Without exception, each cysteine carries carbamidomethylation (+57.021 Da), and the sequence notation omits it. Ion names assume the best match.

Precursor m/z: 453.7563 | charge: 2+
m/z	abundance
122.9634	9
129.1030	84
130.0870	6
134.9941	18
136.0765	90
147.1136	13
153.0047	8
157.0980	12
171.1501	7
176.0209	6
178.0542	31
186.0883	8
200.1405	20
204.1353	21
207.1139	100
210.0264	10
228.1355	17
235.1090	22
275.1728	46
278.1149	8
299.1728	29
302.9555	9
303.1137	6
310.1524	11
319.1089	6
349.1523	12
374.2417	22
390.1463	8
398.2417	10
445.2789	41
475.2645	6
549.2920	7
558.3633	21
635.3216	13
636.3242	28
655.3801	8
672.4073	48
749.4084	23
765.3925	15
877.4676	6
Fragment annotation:
y1 147.1136
y2 204.1353
y3 275.1728
y4 374.2417
y5 445.2789
y6 558.3633
y7 672.4073
b2 235.1090
b3 349.1523
y1-18 129.1030
y1-17 130.0870
y7-17 655.3801
a2 207.1139
int NI-28 200.1405
int NI 228.1355
int YN 278.1149
int NIA 299.1728
int NIAV 398.2417
immonium Y 136.0765
Ranked matches:
1. AYNIAVAGK (99%)
Modified residues: none
Elemental formula: C41H67N11O12
Monoisotopic mass: 905.4971 Da
Explained intensity: 71%
Backbone bonds with an ion: 7 of 8
Observed mass: 905.498 Da
Residues the ladder does not order: A1-Y2

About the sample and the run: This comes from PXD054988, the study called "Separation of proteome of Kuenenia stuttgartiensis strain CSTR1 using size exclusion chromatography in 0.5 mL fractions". Sample origin: Candidatus Kuenenia stuttgartensis. Sample details: run type: fraction series; strain: CSTR1; material: cell extract; extract: size exclusion fraction F18 (0.5 mL); fraction: F18. The proteins underwent trypsin digestion. Recorded with HCD fragmentation (instrument: Orbitrap Fusion).